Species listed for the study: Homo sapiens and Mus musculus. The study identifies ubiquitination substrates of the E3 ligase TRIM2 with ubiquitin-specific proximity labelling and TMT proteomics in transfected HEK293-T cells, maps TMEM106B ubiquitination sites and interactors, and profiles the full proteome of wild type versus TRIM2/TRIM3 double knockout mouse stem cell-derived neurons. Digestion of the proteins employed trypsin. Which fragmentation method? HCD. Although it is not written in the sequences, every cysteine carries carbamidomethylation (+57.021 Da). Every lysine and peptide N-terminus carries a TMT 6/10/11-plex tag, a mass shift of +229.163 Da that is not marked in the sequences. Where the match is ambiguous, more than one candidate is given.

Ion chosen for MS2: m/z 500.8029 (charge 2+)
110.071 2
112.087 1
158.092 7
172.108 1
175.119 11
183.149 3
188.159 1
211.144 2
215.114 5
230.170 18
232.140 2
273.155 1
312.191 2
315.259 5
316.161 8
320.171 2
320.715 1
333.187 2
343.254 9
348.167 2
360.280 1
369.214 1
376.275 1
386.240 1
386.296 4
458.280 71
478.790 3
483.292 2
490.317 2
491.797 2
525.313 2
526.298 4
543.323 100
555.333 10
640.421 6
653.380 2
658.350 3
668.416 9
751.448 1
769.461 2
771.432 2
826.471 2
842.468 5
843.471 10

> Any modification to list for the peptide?
Nope.

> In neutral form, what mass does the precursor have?
999.591 Da, obtained as 2 × (m/z − 1.00728).

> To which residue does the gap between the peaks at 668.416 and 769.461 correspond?
With a residue mass of 101.048, threonine (T) matches the gap of 101.045.

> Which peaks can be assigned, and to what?
immonium R-NH3 at 112.087, y(1)-NH3 at 158.092, y(1) at 175.119, PI-CO internal at 183.149, PI internal at 211.144, y(2)-NH3 at 215.114, whole tag at 230.170, y(2) at 232.140, PIT internal at 312.191, a(1) at 315.259, y(3)-NH3 at 316.161, y(3) at 333.187, b(1) at 343.254, PITG internal at 369.214, b(2) at 458.280, precursor-H2O++ at 491.797, y(5)-H2O at 525.313, y(5)-NH3 at 526.298, y(5) at 543.323, b(3) at 555.333, a(4) at 640.421, y(6) at 658.350, b(4) at 668.416, b(5)-H2O at 751.448, b(5) at 769.461

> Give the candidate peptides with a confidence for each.
* LDPITGR	very strong

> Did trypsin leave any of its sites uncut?
Count: 0.

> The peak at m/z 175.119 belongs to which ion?
Identity of m/z 175.119: y(1) - the last residue (R), charge 1+.

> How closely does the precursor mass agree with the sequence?
Error in ppm: -0.3 (calculated m/z 500.8031).

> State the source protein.
Heterogeneous nuclear ribonucleoprotein D0 (HNRNPD, Q14103, Homo sapiens), residues 130 to 136; number of other genes with the same peptide: 1.